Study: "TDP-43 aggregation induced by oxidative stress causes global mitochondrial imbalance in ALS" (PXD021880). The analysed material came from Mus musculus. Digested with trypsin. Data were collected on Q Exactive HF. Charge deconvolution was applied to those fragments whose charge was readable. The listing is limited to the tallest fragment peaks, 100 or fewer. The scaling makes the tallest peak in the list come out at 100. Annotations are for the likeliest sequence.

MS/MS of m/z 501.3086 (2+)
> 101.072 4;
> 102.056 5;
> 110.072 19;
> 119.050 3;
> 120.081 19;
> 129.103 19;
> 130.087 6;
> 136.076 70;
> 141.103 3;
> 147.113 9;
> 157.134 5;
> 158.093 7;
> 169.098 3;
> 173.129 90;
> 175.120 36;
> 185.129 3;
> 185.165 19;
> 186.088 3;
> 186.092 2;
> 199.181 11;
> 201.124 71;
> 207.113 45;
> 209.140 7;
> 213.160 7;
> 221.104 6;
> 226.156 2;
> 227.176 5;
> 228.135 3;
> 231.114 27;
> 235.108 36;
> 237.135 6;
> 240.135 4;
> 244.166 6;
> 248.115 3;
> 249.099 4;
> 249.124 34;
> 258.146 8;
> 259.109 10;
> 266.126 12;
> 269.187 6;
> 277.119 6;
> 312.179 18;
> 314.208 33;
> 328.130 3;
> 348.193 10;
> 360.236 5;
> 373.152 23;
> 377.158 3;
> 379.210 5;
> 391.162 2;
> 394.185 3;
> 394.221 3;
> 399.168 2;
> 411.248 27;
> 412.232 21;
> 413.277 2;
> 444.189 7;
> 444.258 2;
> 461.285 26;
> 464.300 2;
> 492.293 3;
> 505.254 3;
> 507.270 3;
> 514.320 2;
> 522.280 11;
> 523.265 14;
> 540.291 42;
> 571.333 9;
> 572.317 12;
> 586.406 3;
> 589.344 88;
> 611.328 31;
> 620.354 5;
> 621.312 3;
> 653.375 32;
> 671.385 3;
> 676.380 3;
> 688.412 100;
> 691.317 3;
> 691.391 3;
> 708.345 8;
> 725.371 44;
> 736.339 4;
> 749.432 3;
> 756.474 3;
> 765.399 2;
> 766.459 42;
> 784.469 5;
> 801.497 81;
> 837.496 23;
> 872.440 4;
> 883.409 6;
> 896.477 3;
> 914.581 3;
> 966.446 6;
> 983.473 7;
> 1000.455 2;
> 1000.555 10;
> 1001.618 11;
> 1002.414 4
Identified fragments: y1 = 175.120 | y2 = 360.236 | y3 = 461.285 | y4 = 589.344 | y5 = 688.412 | y6 = 801.497 | y7 = 914.581 | b2 = 201.124 | b3 = 314.208 | b4 = 413.277 | y1-17 = 158.093 | y3-17 = 444.258 | y4-18 = 571.333 | y4-17 = 572.317 | y5-17 = 671.385 | y6-17 = 784.469 | a2 = 173.129 | precursor = 1001.618 | imm(Q) = 101.072
Peptide: SLLVQTK(+57.02)R, 0.90
Modifications: carbamidomethylation on K7
Theoretical neutral mass: 1000.6029 Da
Precursor error: -0.3 ppm
Share of listed intensity explained: 40%
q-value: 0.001
Order not fixed by the main ion series: none